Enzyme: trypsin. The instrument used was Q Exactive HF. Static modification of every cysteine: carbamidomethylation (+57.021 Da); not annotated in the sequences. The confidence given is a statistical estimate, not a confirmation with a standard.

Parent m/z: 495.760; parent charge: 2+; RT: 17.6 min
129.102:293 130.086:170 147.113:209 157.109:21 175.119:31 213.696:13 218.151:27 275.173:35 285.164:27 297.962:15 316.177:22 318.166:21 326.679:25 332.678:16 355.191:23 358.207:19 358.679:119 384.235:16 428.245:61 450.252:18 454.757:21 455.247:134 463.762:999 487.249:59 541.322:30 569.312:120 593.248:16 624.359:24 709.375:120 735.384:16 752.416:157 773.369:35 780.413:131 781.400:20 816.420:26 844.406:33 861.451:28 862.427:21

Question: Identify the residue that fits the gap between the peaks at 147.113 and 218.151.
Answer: Subtraction gives 71.038, which matches the residue mass of alanine (A) (71.037).

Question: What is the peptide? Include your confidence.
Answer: RVQANM(ox)GAK (99%)

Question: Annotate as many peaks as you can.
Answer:
147.113: y1
218.151: y2
275.173: y3
384.235: b3
569.312: b5
285.164: b5 2+
358.679: b6 2+
773.369: b7
844.406: b8
129.102: y1-H2O
130.086: y1-NH3
358.207: y4-CH4SO
709.375: b7-CH4SO
780.413: b8-CH4SO
541.322: a5
816.420: a8
463.762: precursor-CH4SO 2+
487.249: precursor-NH3 2+

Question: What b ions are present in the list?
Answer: b3, b5, b6, b7 and b8.

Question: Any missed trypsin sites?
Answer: Missed cleavages: 1; C-terminal to R1.

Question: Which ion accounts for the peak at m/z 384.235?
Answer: What appears at m/z 384.235 is b3, namely the first 3 residues (RVQ), charge 1+.

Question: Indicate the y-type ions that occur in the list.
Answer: y1, y2 and y3.